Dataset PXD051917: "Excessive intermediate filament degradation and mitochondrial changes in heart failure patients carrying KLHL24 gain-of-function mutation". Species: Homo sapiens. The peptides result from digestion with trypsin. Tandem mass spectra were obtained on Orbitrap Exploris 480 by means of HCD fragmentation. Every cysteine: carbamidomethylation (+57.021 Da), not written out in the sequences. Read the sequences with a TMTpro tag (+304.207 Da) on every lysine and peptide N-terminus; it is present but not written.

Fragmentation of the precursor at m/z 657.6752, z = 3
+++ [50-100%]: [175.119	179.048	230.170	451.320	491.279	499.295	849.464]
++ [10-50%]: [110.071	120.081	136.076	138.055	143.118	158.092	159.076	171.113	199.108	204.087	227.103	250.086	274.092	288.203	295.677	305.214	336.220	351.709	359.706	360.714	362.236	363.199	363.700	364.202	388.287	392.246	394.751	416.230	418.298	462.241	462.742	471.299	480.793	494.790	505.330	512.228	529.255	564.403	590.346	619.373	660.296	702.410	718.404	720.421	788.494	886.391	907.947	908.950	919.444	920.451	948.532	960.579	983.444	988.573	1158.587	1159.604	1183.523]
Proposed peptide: RVLDAEPPEMPPCR, good
Mods: only the fixed ones
Monoisotopic mass: 1970.0038 Da
Precursor mass error: -0.0 ppm
Matched intensity: 24%
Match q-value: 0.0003
Source protein: Neuron navigator 1 (NAV1, Q8NEY1)
Measured neutral mass: 1970.004 Da
Peak annotations:
y1	175.119
y4	529.255
y5	660.296
y7	886.391
y8	983.444
y10	1183.523
b4	788.494
b4++	394.751
b6	988.573
b6++	494.790
y1-NH3	158.092
y4-NH3	512.228
a6	960.579
tag ion	305.214